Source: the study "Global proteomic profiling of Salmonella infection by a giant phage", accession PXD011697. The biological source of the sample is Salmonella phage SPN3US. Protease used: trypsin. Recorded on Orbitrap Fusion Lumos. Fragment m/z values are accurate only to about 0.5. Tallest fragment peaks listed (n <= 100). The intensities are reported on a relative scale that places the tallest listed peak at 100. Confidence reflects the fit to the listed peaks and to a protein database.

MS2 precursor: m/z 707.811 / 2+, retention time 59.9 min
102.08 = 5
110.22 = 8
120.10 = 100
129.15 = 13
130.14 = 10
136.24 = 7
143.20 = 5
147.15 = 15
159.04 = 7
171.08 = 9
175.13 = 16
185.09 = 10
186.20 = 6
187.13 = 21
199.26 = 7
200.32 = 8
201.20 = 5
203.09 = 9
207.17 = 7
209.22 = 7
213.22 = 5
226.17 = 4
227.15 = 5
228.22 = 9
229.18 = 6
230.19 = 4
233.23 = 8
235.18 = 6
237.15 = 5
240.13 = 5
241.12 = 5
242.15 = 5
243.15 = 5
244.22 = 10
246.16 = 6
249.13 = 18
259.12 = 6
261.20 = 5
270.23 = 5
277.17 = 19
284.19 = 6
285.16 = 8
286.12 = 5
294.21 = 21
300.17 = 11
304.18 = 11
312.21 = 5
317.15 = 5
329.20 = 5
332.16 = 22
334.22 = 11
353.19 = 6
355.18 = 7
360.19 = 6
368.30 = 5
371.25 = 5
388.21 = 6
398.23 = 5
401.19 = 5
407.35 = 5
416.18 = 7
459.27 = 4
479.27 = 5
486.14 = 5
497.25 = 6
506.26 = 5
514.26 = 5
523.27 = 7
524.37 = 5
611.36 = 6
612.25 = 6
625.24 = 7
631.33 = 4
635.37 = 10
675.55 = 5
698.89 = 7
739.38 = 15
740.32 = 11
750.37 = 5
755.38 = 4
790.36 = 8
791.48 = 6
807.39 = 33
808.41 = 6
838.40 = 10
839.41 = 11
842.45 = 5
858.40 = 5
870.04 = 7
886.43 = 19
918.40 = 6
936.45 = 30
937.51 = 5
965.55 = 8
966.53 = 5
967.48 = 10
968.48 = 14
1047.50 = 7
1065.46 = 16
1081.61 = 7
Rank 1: DSFEEGDNNLFK - very high, 99%
Mods: none; Theoretical neutral mass: 1413.6048 Da; Cleavages seen: 9 of 11; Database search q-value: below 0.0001; Measured neutral mass: 1413.607 Da; Order not fixed by the main ion series: D1-S2
Peak annotations: 120.10 imm. F, 807.39 y(7)+, 936.45 y(8)+, 332.16 b(3)-H2O+, 294.21 y(2)+, 277.17 y(2)-NH3+, 175.13 a(2)+, 1065.46 y(9)+, 147.15 y(1)+, 129.15 y(1)-H2O+, 185.09 b(2)-H2O+, 635.37 y(5)+, 203.09 b(2)+, 790.36 y(7)-NH3+, 1047.50 y(9)-H2O+, 918.40 y(8)-H2O+, 808.41 y(7)+ iso1, 407.35 y(3)+, 479.27 b(4)+, 750.37 y(6)+, 937.51 y(8)+ iso1